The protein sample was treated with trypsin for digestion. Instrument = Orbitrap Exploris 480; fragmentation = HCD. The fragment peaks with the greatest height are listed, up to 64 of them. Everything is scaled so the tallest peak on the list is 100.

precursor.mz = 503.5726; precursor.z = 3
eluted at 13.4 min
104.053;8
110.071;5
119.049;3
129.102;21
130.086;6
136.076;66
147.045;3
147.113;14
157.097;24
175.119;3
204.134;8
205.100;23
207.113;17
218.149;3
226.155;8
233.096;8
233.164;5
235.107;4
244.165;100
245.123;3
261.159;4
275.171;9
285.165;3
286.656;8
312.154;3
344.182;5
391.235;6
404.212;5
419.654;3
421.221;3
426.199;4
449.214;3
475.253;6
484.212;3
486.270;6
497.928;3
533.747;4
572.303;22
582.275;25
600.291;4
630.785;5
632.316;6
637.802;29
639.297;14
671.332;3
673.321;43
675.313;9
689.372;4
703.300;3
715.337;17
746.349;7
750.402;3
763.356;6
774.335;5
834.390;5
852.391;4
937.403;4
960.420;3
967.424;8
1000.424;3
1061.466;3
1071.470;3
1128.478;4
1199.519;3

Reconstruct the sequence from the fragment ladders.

The 3+ precursor at m/z 503.5726 corresponds to a neutral mass of 1507.696 Da.

With water plus a proton (19.018) as the starting point, the y ladder from the C-terminus reads:
y1 147.113: +128.095 = K
y2 218.149: +71.036 = A
y3 275.171: +57.022 = G
y4 404.212: +129.041 = E
y5 475.253: +71.041 = A
y6 572.303: +97.050 = P
y7 675.313: +103.010 = C
y8 746.349: +71.036 = A
y? 1061.466: +315.117 = a gap consistent with E + W
How far from the last y ion to MH+? 447.24 = unidentified residues

From a start of one proton (1.007), the b ions read from the N-terminal end:
b2 235.107: +234.100 = a gap consistent with A + Y, or F + S, or H + P
b? 632.316: +397.209 = unidentified residues
b? 763.356: +131.040 = M
b? 834.390: +71.034 = A
b? 937.403: +103.013 = C

Joining the ladders at b 235.107 and y 1061.466: 213.14 = a gap consistent with G + R
Joining the ladders at b 632.316 and y 1061.466: 184.07 = a gap consistent with P + S

Together the steps give {234.100}{213.14}{184.07}MACPAEGAK, with each open stretch written as its mass.

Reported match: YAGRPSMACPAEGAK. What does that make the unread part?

YA weighs 234.100, for the gap of 234.100.
GR weighs 213.123, for the gap of 213.14.
PS weighs 184.085, for the gap of 184.07.
Peptide mass: 1507.691 Da (calculated).

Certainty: 99%
Peak identities: 136.076 is immonium Y; 673.321 is y14(2+); 637.802 is y13(2+); 572.303 is y6; 129.102 is y1-18; 207.113 is a2; 147.113 is y1; 675.313 is y7; 275.171 is y3; 286.656 is y6(2+); 104.053 is immonium M; 746.349 is y8; 763.356 is b7; 130.086 is y1-17; 475.253 is y5; 632.316 is b6; 834.390 is b8; 404.212 is y4; 426.199 is int PAEGA; 600.291 is y12-18(2+); 235.107 is b2; 937.403 is b9; 1061.466 is y11; 218.149 is y2; 449.214 is y14(3+); 285.165 is int AGR